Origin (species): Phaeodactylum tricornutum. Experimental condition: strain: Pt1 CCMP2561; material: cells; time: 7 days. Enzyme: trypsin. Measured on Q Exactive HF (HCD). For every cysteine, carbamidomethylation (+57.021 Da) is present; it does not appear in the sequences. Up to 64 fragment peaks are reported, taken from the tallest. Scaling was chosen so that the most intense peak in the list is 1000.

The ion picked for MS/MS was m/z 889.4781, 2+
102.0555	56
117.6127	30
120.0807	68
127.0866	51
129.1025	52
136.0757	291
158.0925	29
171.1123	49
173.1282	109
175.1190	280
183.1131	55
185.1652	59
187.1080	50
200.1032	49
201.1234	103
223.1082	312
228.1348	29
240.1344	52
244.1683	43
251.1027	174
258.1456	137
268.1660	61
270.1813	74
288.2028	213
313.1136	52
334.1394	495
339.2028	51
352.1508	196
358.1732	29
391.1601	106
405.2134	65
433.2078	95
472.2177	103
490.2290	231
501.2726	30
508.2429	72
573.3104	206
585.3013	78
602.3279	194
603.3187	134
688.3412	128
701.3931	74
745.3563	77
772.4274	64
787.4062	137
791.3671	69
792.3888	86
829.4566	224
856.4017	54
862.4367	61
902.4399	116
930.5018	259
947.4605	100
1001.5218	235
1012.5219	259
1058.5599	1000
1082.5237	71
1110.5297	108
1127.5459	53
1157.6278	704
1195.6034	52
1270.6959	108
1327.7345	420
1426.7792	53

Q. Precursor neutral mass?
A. It comes to 1776.942 Da, via (m/z − 1.00728) × 2.

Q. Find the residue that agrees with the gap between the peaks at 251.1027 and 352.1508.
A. The residue matching the gap of 101.0481 is threonine (T), residue mass 101.0477.

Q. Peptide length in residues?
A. The peptide is 18 residues long.

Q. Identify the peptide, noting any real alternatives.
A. SYTVGIVGATGAVGQEIR
Certainty: high, 99%

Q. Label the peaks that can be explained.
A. 102.0555 -> immonium E; 136.0757 -> immonium Y; 158.0925 -> y_1-NH3; 171.1123 -> internal GI; 173.1282 -> internal TV-CO; 175.1190 -> y_1; 183.1131 -> internal TV-H2O; 201.1234 -> internal TV; 223.1082 -> a_2; 228.1348 -> internal VGA; 240.1344 -> internal TVG-H2O; 251.1027 -> b_2; 258.1456 -> internal TVG; 270.1813 -> internal VGI; 288.2028 -> y_2; 334.1394 -> b_3-H2O; 352.1508 -> b_3; 433.2078 -> b_4-H2O; 490.2290 -> b_5-H2O; 501.2726 -> y_10 2+; 508.2429 -> b_5; 585.3013 -> y_5-NH3; 602.3279 -> y_5; 603.3187 -> b_6-H2O; 701.3931 -> y_6; 772.4274 -> y_7; 829.4566 -> y_8; 930.5018 -> y_9; 1058.5599 -> y_11; 1157.6278 -> y_12; 1327.7345 -> y_14

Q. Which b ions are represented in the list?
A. b2, b3 and b5.

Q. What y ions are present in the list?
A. y1, y2, y5, y6, y7, y8, y9, y10, y11, y12 and y14.

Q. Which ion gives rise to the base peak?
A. At m/z 1058.5599 the ion is y_11, which denotes the last 11 residues (GATGAVGQEIR), charge 1+.

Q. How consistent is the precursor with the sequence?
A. With a calculated m/z of 889.4758, the error comes to +2.6 ppm.